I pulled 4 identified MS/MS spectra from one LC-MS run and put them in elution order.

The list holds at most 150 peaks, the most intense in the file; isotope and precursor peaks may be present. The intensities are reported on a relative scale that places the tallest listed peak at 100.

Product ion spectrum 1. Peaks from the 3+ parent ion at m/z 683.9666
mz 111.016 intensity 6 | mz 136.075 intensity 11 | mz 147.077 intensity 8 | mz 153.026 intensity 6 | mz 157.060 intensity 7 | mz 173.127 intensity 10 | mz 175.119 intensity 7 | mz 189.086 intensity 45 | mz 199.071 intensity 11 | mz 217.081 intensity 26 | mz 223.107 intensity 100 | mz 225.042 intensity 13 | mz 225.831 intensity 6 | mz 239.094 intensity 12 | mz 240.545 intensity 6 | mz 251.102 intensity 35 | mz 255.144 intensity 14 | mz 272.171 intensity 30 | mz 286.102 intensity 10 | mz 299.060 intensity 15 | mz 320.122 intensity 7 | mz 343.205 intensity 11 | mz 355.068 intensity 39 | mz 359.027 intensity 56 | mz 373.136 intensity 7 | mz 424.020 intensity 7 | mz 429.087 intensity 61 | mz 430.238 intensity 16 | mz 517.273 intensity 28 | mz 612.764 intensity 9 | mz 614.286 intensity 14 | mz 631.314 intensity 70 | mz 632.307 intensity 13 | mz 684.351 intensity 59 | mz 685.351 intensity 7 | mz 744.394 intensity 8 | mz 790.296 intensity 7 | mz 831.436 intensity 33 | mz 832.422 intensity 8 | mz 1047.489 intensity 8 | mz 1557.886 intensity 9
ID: SYSESSSTSSSESLNSSAPR [very strong]
Protein: Protein HEG homolog 1 (HEG1, Q9ULI3); Protein positions: 506-525; Precursor neutral mass: 2048.878 Da
Ions assigned:
m/z 136.075: imm Y
m/z 175.119: y1
m/z 189.086: int ST
m/z 199.071: int SE-H2O
m/z 217.081: int SE
m/z 223.107: a2
m/z 251.102: b2
m/z 255.144: y2-NH3
m/z 272.171: y2
m/z 320.122: b3-H2O
m/z 343.205: y3
m/z 430.238: y4
m/z 517.273: y5
m/z 614.286: y6-NH3
m/z 631.314: y6
m/z 744.394: y7
m/z 831.436: y8
m/z 1047.489: y10

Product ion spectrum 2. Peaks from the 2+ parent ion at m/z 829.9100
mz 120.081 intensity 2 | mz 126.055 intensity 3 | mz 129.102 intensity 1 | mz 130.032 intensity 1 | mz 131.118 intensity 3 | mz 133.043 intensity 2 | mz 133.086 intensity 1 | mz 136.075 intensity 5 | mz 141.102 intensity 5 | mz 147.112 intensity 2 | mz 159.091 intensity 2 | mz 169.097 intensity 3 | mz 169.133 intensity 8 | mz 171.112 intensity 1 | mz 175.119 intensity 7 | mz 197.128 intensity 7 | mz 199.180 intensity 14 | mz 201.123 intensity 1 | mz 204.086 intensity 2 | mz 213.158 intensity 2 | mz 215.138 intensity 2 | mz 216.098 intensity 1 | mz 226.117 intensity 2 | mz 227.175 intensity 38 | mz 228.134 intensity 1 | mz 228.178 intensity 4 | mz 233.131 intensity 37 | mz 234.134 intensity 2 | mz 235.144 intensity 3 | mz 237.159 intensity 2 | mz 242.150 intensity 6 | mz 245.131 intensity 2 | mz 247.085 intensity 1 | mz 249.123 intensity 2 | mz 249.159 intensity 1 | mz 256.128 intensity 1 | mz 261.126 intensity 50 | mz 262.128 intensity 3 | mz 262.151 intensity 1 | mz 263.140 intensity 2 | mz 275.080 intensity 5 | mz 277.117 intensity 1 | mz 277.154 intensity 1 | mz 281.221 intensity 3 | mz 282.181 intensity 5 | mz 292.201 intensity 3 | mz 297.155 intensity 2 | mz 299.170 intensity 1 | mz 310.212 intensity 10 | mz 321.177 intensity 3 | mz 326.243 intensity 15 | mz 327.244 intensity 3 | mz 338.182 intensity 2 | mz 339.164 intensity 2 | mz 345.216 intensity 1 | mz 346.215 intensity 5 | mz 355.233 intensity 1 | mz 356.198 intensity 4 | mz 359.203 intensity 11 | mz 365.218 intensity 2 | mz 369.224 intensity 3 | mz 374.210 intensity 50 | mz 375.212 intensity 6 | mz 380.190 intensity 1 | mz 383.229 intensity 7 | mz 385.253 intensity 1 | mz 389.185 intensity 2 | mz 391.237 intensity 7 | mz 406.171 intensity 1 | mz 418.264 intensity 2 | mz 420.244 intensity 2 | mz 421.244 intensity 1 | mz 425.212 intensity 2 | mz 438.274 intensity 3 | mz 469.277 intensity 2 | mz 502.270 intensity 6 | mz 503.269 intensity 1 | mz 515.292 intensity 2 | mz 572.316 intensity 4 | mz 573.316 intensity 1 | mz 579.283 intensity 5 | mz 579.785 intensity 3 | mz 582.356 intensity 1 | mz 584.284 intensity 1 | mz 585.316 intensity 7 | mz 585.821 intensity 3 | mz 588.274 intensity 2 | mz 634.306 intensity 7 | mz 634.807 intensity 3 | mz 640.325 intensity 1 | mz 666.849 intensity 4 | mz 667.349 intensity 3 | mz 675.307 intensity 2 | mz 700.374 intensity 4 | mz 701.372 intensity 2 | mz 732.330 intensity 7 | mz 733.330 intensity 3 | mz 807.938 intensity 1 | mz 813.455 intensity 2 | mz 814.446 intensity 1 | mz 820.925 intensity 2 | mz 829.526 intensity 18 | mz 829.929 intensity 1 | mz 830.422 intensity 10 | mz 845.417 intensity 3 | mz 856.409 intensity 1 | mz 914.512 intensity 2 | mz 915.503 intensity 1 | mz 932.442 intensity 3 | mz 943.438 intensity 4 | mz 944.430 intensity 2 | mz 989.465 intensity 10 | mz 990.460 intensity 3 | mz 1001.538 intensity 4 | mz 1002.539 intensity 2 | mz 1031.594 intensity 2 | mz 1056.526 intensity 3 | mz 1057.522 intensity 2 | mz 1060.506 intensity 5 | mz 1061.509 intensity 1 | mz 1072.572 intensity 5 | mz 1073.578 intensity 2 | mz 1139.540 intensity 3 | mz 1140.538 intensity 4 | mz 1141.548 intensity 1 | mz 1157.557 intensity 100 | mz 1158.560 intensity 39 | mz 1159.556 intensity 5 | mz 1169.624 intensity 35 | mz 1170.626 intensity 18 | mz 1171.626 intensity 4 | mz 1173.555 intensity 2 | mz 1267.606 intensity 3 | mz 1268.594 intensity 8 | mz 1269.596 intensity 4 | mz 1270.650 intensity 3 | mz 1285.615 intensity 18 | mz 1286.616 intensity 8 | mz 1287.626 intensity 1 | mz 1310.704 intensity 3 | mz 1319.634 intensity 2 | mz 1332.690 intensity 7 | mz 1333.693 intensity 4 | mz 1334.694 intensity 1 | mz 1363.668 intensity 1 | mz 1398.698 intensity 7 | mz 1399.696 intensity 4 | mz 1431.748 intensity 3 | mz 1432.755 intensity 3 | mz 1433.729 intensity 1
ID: M(ox)LLQPAGSLGSYSYR [strong]
Protein: Prostaglandin-H2 D-isomerase (PTGDS, P41222); Protein positions: 94-108; Precursor neutral mass: 1657.805 Da
Ions assigned:
m/z 136.075: imm Y
m/z 141.102: int PA-CO
m/z 169.097: int PA
m/z 171.112: int LG
m/z 175.119: y1
m/z 197.128: b2-CH4SO
m/z 199.180: int LL-CO
m/z 201.123: int SL
m/z 216.098: int AGS
m/z 226.117: int QP
m/z 227.175: int LL
m/z 228.178: int LL M+1
m/z 233.131: a2
m/z 234.134: a2 M+1
m/z 242.150: int LQ
m/z 261.126: b2
m/z 262.128: b2 M+1
m/z 297.155: int QPA
m/z 310.212: b3-CH4SO
m/z 338.182: y2
m/z 346.215: a3
m/z 355.233: int LLQ
m/z 356.198: b3-H2O
m/z 374.210: b3
m/z 375.212: b3 M+1
m/z 425.212: y3
m/z 502.270: b4
m/z 503.269: b4 M+1
m/z 579.283: y11 2+
m/z 579.785: y11 2+ M+1
m/z 588.274: y4
m/z 634.306: y12-H2O 2+
m/z 634.807: y12-H2O 2+ M+1
m/z 675.307: y5
m/z 732.330: y6
m/z 733.330: y6 M+1
m/z 845.417: y7
m/z 932.442: y8
m/z 989.465: y9
m/z 990.460: y9 M+1
m/z 1060.506: y10
m/z 1061.509: y10 M+1
m/z 1139.540: y11-H2O
m/z 1140.538: y11-NH3
m/z 1141.548: y11-NH3 M+1
m/z 1157.557: y11
m/z 1158.560: y11 M+1
m/z 1159.556: y11 M+2
m/z 1267.606: y12-H2O
m/z 1268.594: y12-NH3
m/z 1269.596: y12-NH3 M+1
m/z 1285.615: y12
m/z 1286.616: y12 M+1
m/z 1287.626: y12 M+2
m/z 1398.698: y13
m/z 1399.696: y13 M+1

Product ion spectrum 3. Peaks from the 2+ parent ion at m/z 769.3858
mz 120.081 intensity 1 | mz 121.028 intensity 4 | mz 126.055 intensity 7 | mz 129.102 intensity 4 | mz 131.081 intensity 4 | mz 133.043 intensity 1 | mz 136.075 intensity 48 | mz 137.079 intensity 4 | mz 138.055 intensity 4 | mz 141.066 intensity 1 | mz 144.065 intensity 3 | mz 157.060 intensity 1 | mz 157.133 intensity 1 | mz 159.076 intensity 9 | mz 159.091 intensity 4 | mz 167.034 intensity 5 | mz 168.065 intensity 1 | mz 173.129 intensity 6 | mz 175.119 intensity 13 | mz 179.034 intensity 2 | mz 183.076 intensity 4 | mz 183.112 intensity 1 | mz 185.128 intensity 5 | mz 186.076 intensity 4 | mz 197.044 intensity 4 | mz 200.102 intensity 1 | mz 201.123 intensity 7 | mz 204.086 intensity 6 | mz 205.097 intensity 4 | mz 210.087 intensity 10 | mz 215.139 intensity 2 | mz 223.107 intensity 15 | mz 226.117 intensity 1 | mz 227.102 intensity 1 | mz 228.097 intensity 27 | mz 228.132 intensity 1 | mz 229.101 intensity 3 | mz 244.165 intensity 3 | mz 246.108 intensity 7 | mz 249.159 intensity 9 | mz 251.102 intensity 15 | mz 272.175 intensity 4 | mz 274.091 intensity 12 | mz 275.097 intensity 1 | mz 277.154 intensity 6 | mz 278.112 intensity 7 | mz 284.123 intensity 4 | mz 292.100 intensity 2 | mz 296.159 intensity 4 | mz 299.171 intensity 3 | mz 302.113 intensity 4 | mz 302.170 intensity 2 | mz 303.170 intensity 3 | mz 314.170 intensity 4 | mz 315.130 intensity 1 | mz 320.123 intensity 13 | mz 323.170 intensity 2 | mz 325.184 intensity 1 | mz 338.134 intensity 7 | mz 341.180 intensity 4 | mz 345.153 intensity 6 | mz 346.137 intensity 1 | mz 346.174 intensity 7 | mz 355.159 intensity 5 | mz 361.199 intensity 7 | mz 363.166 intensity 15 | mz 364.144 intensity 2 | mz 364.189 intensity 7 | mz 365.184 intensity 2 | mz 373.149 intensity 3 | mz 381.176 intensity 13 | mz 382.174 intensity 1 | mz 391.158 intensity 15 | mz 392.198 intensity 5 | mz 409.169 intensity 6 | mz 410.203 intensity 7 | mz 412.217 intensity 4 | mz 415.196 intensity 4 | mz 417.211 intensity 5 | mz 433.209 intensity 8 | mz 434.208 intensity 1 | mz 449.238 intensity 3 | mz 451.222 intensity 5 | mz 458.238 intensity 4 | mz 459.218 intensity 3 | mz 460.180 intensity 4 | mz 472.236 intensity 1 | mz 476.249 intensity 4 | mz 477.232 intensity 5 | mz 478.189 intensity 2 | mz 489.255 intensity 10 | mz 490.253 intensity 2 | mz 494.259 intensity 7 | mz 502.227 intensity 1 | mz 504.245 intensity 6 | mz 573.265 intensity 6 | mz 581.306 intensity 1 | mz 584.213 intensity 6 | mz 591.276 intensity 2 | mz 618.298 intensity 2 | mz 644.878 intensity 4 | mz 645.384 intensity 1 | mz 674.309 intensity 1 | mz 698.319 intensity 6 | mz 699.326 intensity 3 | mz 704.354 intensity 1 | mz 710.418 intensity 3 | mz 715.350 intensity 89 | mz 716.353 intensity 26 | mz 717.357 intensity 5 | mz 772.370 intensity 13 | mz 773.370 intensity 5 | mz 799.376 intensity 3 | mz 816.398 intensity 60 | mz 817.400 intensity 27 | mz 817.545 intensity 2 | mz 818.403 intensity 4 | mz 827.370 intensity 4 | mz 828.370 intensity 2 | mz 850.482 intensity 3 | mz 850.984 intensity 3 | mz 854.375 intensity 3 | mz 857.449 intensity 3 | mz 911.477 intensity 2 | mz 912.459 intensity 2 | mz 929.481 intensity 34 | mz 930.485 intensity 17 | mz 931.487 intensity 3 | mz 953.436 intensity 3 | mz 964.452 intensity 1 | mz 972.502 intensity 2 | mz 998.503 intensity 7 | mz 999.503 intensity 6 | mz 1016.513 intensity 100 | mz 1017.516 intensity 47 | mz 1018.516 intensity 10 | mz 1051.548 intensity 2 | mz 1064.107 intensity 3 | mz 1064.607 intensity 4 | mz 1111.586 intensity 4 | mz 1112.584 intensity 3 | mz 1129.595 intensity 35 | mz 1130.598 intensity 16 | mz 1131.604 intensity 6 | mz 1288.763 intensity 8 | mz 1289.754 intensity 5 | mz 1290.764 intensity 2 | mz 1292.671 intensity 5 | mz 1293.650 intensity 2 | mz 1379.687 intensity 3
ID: ASSYLSLTPEQWR [very strong]
Protein: Immunoglobulin lambda-like polypeptide 1 (IGLL1, P15814); Protein positions: 175-187; Precursor neutral mass: 1536.757 Da
Ions assigned:
m/z 131.081: a2
m/z 136.075: imm Y
m/z 137.079: imm Y M+1
m/z 141.066: b2-H2O
m/z 159.076: b2
m/z 159.091: imm W
m/z 173.129: int LS-CO
m/z 175.119: y1
m/z 183.112: int LS-H2O
m/z 201.123: int LS
m/z 215.139: int LT
m/z 223.107: int SY-CO
m/z 227.102: int PE
m/z 228.097: b3-H2O
m/z 229.101: b3-H2O M+1
m/z 246.108: b3
m/z 249.159: int YL-CO
m/z 251.102: int SY
m/z 277.154: int YL
m/z 302.170: int SLT
m/z 320.123: int SSY-H2O
m/z 338.134: int SSY
m/z 346.174: int SYL-H2O
m/z 355.159: int PEQ
m/z 361.199: y2
m/z 364.189: int SYL
m/z 381.176: a4
m/z 391.158: b4-H2O
m/z 409.169: b4
m/z 489.255: y3
m/z 504.245: b5-H2O
m/z 591.276: b6-H2O
m/z 618.298: y4
m/z 698.319: y5-NH3
m/z 699.326: y5-NH3 M+1
m/z 704.354: b7-H2O
m/z 715.350: y5
m/z 716.353: y5 M+1
m/z 717.357: y5 M+2
m/z 799.376: y6-NH3
m/z 816.398: y6
m/z 817.400: y6 M+1
m/z 818.403: y6 M+2
m/z 911.477: y7-H2O
m/z 912.459: y7-NH3
m/z 929.481: y7
m/z 930.485: y7 M+1
m/z 931.487: y7 M+2
m/z 998.503: y8-H2O
m/z 999.503: y8-H2O M+1
m/z 1016.513: y8
m/z 1017.516: y8 M+1
m/z 1018.516: y8 M+2
m/z 1111.586: y9-H2O
m/z 1112.584: y9-H2O M+1
m/z 1129.595: y9
m/z 1130.598: y9 M+1
m/z 1131.604: y9 M+2
m/z 1292.671: y10
m/z 1379.687: y11

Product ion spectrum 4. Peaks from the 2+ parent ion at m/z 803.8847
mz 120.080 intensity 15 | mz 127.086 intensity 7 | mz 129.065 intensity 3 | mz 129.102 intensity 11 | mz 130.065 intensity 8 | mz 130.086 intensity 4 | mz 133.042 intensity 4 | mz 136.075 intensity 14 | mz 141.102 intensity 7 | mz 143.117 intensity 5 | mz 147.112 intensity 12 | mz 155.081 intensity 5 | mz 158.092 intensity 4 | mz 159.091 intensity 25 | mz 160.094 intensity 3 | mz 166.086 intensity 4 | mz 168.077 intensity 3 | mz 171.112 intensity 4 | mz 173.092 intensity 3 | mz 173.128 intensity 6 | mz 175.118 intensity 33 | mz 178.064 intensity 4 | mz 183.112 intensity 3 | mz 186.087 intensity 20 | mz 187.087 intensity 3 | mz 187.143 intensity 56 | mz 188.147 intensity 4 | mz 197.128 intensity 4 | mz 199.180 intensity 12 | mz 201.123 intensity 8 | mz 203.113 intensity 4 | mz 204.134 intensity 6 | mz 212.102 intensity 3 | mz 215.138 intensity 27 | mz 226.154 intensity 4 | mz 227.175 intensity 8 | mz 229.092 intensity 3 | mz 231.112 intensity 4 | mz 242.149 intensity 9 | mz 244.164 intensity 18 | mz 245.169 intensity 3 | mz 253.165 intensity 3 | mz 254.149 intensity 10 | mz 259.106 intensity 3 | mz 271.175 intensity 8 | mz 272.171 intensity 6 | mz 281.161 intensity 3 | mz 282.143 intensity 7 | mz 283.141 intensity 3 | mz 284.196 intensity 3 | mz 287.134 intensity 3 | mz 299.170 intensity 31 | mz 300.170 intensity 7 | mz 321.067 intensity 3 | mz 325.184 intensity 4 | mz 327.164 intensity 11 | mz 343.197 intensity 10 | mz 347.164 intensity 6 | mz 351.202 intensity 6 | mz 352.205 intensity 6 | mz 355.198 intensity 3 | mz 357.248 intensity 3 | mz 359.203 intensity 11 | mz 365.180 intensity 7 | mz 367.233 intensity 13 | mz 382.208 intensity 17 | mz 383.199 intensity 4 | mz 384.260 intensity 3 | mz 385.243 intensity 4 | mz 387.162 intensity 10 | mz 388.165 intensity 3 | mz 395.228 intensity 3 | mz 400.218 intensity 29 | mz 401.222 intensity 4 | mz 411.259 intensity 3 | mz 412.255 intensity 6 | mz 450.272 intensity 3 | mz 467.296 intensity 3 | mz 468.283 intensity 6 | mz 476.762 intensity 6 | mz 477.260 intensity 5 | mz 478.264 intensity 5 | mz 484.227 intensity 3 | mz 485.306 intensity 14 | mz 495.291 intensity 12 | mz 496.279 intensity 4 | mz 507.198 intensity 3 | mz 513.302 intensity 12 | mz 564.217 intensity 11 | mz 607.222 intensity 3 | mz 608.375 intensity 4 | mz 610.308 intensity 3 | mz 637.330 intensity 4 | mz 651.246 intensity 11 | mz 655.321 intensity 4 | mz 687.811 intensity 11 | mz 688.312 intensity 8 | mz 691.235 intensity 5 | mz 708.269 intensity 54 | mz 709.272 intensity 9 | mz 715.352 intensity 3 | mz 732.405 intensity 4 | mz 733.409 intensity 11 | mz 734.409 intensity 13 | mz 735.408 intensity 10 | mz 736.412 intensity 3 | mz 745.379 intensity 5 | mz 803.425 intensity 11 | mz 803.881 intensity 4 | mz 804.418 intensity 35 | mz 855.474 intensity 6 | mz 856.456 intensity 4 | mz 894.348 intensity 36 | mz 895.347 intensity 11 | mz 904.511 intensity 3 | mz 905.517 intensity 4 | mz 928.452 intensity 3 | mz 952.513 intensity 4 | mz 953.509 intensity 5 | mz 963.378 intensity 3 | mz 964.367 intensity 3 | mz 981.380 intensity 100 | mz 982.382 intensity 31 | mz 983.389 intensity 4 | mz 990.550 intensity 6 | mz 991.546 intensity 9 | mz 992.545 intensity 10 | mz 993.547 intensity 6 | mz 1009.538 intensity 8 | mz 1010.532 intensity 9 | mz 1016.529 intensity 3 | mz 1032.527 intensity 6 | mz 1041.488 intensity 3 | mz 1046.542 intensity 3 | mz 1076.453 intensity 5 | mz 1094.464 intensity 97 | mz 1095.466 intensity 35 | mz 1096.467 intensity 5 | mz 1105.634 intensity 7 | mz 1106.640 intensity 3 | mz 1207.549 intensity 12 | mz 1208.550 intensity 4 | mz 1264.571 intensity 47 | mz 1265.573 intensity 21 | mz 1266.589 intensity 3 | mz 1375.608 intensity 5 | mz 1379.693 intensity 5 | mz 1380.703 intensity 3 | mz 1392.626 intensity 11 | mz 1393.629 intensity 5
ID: TLQGIISWGSGC(cam)GDR [very strong]
Protein: Coagulation factor XII (F12, P00748); Protein positions: 579-593; Precursor neutral mass: 1605.755 Da
Ions assigned:
m/z 133.042: imm C(cam)
m/z 143.117: int GI-CO
m/z 158.092: y1-NH3
m/z 159.091: imm W
m/z 160.094: imm W M+1
m/z 171.112: int GI
m/z 173.128: int IS-CO
m/z 175.118: y1
m/z 183.112: int IS-H2O
m/z 186.087: int QG
m/z 187.143: a2
m/z 188.147: a2 M+1
m/z 197.128: b2-H2O
m/z 199.180: int II-CO
m/z 201.123: int IS
m/z 215.138: b2
m/z 227.175: int II
m/z 242.149: int LQ
m/z 284.196: int GII
m/z 299.170: int LQG
m/z 300.170: int LQG M+1
m/z 325.184: b3-H2O
m/z 343.197: b3
m/z 347.164: y3
m/z 382.208: b4-H2O
m/z 400.218: b4
m/z 401.222: b4 M+1
m/z 412.255: int LQGI
m/z 485.306: a5
m/z 495.291: b5-H2O
m/z 496.279: b5-NH3
m/z 507.198: y4
m/z 513.302: b5
m/z 564.217: y5
m/z 608.375: b6-H2O
m/z 651.246: y6
m/z 687.811: y13-H2O 2+
m/z 688.312: y13-H2O 2+ M+1
m/z 708.269: y7
m/z 709.272: y7 M+1
m/z 803.881: p 2+
m/z 894.348: y8
m/z 895.347: y8 M+1
m/z 963.378: y9-H2O
m/z 981.380: y9
m/z 982.382: y9 M+1
m/z 983.389: y9 M+2
m/z 1076.453: y10-H2O
m/z 1094.464: y10
m/z 1095.466: y10 M+1
m/z 1096.467: y10 M+2
m/z 1207.549: y11
m/z 1208.550: y11 M+1
m/z 1264.571: y12
m/z 1265.573: y12 M+1
m/z 1375.608: y13-NH3
m/z 1392.626: y13
m/z 1393.629: y13 M+1

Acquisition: Sample organism: Homo sapiens. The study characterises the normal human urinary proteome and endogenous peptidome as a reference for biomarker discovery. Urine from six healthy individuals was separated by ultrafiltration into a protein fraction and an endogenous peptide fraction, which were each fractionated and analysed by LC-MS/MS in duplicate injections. Recorded for this sample: material: urine; clinical group: healthy; extract: protein fraction (ultrafiltration retentate, digested); fraction: fraction 3-5; method: LC-MS/MS, Q Exactive. Fragmented by HCD.